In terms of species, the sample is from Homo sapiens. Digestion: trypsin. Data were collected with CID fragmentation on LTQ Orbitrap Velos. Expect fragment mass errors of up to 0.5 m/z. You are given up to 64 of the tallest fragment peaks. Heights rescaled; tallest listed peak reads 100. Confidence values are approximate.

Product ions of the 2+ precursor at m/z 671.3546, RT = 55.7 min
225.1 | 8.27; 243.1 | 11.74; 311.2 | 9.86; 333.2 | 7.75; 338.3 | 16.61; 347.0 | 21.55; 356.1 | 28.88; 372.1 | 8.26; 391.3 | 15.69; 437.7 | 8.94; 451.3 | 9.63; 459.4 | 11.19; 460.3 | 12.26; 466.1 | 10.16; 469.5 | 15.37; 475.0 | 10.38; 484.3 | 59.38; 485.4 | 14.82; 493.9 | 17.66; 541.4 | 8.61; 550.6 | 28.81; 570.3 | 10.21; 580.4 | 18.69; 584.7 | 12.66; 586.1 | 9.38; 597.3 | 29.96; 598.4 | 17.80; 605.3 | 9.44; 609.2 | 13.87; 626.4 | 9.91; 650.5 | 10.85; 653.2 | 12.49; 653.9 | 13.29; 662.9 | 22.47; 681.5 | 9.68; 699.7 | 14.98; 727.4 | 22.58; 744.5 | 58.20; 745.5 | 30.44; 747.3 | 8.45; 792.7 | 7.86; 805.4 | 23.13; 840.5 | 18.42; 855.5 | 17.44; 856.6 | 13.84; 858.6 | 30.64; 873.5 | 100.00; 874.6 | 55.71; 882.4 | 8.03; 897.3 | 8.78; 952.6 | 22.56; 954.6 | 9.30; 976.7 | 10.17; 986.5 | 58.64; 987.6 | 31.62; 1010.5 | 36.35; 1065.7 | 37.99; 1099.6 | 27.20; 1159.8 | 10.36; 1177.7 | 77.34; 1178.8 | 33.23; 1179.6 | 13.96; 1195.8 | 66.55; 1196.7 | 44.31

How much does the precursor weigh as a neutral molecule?
1340.695 Da, calculated as (m/z − 1.00728) × 2.

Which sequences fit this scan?
  EILLEM[Oxidation]IHSIQ (0.99)

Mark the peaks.
225.1 b2-18, 243.1 b2, 338.3 b3-18, 356.1 b3, 451.3 b4-18, 484.3 y4, 485.4 y4 isotope, 493.9 y8^2+, 550.6 y9^2+, 580.4 b5-18 or y5-17, 597.3 y5, 727.4 b6-18, 744.5 y6, 840.5 b7-18, 855.5 y7-18, 858.6 b7, 873.5 y7, 874.6 y7 isotope, 986.5 y8, 987.6 y8 isotope, 1099.6 y9, 1177.7 b10-18, 1178.8 b10-18 isotope, 1195.8 b10, 1196.7 b10 isotope